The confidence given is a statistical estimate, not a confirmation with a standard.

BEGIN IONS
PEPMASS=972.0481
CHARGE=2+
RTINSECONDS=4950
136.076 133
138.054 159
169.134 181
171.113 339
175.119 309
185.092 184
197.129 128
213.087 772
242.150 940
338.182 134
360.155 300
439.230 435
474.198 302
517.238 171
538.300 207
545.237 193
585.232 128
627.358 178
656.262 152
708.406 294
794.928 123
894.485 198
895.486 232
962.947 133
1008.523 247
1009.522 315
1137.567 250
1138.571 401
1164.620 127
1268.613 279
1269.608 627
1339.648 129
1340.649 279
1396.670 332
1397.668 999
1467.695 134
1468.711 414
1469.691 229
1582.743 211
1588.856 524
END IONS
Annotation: 1164.62 [y10], 1588.86 [y14], 794.93 [y14²⁺], 171.11 [b2 +GI], 242.15 [b3 +A], 894.49 [b9]
First choice: GIAIPVDLDSQVNTLFLK [high, 90%]
Formula: C89H147N21O27
Calculated monoisotopic mass: 1942.0775 Da
Precursor error: +2.1 ppm
Bonds covered: 5 of 17
Protein's organism: Bos taurus

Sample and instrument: Species of origin: Bos taurus. Experimental condition: strain: German Holstein; material: kidney cortex and medulla; medium: total mixed ration, 15% crude protein. Digestion protease: trypsin. The spectra were recorded on Q Exactive HF.